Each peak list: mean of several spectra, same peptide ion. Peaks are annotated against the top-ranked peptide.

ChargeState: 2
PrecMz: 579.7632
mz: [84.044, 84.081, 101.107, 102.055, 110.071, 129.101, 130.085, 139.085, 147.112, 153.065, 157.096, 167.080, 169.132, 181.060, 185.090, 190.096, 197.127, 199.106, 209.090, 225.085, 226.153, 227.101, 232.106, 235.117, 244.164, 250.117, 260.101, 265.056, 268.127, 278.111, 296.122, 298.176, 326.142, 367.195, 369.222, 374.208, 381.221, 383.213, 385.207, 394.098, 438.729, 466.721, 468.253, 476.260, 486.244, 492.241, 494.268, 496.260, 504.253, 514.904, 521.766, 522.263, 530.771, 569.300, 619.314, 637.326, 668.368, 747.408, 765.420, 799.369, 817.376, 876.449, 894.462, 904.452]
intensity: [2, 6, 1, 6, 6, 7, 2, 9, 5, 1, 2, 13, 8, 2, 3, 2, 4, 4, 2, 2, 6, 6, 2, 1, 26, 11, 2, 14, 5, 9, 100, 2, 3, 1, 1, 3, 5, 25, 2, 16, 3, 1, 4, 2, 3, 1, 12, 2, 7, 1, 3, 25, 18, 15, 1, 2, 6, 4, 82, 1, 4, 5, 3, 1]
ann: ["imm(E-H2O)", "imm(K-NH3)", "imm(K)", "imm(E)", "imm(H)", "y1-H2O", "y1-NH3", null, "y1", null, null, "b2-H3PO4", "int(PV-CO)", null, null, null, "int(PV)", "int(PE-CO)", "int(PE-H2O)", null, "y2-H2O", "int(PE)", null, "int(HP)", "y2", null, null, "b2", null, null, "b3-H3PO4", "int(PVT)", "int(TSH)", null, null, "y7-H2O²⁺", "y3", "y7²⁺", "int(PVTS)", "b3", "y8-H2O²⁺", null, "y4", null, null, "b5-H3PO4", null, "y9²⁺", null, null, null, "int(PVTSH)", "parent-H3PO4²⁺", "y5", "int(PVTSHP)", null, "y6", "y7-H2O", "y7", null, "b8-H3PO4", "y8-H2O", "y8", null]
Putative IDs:
- S[Phospho]PEPVTSHPK (99%)
Mods: phosphorylation on S1 | Theoretical neutral mass: 1157.5118 Da | Matched intensity: 84% | Backbone bonds with an ion: 9 of 9 | Source protein: Titin (Ttn, A2ASS6) | Organism: Mus musculus

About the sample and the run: The biological material was derived from Mus musculus. The peptide ions were fragmented by HCD.